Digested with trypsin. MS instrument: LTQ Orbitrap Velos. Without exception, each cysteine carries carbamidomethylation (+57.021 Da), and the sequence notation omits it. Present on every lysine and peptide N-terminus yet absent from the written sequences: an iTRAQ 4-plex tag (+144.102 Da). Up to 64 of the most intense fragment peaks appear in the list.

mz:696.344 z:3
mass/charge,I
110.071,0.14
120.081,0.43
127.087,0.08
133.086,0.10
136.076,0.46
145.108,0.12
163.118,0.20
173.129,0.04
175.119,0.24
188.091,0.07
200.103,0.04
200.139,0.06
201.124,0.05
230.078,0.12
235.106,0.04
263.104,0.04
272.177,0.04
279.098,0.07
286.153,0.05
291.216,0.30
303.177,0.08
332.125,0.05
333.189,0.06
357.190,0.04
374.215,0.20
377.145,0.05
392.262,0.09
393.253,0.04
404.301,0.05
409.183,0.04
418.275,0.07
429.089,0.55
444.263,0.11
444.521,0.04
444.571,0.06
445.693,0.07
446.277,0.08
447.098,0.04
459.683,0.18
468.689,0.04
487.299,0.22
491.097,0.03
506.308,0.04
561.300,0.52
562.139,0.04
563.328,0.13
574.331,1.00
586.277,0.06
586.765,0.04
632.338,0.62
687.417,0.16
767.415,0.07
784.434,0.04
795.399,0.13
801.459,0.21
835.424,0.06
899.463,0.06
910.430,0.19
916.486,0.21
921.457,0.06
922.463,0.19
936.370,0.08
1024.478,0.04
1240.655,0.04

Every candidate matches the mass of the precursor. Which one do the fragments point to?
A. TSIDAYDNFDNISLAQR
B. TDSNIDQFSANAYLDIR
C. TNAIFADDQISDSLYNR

Which one? A, TSIDAYDNFDNISLAQR. Matches (b and y ions) = 15 for A, 1 for B and 1 for C.

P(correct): 99%
Assigned peaks: 175.12 [y1 +R], 303.18 [y2 +Q], 374.22 [y3 +A], 487.30 [y4 +L], 574.33 [y5 +S], 687.42 [y6 +I], 801.46 [y7 +N], 916.49 [y8 +D], 333.19 [b2 +TS], 446.28 [b3 +I], 561.30 [b4 +D], 632.34 [b5 +A], 795.40 [b6 +Y], 910.43 [b7 +D], 1024.48 [b8 +N], 286.15 [y2-NH3], 357.19 [y3-NH3], 784.43 [y7-NH3], 899.46 [y8-NH3], 418.28 [a3], 173.13 [int SI-CO], 200.10 [int AQ], 201.12 [int SI], 230.08 [int DN], 263.10 [int FD], 279.10 [int YD], 377.15 [int DNF], 120.08 [immonium F], 136.08 [immonium Y]